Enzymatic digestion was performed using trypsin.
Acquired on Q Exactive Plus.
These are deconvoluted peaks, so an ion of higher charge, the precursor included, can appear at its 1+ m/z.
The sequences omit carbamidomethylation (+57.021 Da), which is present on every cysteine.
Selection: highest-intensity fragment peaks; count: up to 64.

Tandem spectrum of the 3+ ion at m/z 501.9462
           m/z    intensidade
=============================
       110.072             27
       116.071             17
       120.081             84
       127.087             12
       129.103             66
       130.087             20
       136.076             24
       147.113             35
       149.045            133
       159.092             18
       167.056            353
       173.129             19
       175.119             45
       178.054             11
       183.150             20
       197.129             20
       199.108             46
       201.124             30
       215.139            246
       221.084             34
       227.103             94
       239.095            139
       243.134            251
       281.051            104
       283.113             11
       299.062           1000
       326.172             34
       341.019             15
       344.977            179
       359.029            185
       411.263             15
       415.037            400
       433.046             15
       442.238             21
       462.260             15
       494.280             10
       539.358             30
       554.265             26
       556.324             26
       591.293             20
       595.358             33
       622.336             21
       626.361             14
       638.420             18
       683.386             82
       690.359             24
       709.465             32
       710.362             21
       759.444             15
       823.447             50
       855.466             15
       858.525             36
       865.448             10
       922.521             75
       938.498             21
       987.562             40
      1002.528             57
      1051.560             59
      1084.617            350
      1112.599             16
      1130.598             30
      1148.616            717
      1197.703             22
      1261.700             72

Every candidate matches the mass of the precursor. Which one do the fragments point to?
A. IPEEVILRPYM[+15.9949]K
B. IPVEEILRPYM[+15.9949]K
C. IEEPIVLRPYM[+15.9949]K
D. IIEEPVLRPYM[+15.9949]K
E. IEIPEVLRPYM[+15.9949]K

IEIPEVLRPYM[+15.9949]K (E).

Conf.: near certain, 99%
Explained peaks: y1-H2O at 129.103; y1-NH3 at 130.087; imm. Y at 136.076; y1 at 147.113; a2 at 215.139; b2 at 243.134; PEV internal at 326.172; y4 at 554.265; PEVLR internal at 595.358; y5 at 710.362; y6 at 823.447; y7-CH4SO at 858.525; y7 at 922.521; y8-CH4SO at 987.562; y8 at 1051.560; y9-CH4SO at 1084.617; y9-H2O at 1130.598; y9 at 1148.616; y10-CH4SO at 1197.703; y10 at 1261.700